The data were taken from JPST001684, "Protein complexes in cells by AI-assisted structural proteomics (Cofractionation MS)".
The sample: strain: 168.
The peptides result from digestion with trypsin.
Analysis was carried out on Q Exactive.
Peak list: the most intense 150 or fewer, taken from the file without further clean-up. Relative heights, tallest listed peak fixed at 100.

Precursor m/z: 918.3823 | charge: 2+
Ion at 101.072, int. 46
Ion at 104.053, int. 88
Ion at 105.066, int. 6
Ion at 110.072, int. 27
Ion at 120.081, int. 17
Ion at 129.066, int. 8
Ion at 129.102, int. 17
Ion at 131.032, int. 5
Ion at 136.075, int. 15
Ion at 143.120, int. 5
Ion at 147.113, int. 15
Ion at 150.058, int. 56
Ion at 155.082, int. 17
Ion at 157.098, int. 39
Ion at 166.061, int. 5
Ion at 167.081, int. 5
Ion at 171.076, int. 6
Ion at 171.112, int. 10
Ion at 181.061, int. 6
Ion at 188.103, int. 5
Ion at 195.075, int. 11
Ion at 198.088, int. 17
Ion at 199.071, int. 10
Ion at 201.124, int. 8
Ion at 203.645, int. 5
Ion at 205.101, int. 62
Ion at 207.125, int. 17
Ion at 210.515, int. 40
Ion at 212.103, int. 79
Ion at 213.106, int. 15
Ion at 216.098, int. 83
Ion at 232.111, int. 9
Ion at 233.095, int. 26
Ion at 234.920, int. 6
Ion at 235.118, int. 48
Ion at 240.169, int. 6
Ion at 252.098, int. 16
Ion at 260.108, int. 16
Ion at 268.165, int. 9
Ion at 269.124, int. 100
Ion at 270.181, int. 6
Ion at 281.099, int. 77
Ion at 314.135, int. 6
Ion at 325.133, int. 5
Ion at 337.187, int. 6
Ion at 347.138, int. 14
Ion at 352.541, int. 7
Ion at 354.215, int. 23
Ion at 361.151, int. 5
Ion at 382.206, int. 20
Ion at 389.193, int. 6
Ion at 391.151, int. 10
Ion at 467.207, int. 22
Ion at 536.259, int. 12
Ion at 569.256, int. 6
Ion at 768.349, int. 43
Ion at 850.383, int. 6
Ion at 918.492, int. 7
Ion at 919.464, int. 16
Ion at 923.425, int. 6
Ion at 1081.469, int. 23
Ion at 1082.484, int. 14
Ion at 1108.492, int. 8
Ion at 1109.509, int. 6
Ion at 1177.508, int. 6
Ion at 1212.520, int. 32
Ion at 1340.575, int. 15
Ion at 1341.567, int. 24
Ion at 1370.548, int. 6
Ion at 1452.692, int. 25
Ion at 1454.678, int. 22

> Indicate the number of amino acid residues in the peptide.
16 amino acid residues.

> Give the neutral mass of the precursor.
1834.750 Da. Working: subtract the proton mass 1.00728 from the m/z, then multiply by 2.

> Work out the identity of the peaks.
150.058 = y(1) +M, 281.099 = y(2) +M, 233.095 = b(2) +TM, 467.207 = b(4) +PH, 768.349 = b(7) +PGF, 1081.469 = b(10) +PTD, 1212.520 = b(11) +M, 1340.575 = b(12) +Q, 205.101 = a(2), 314.135 = internal-PTD, 347.138 = internal-MQS, 389.193 = internal-PHPG, 536.259 = internal-PHPGF, 101.072 = immonium Q, 104.053 = immonium M, 110.072 = immonium H, 120.081 = immonium F

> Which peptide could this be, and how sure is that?
  TMPHPGFPTDMQSQMM | 0.99

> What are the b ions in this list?
b2, b4, b7, b10, b11 and b12.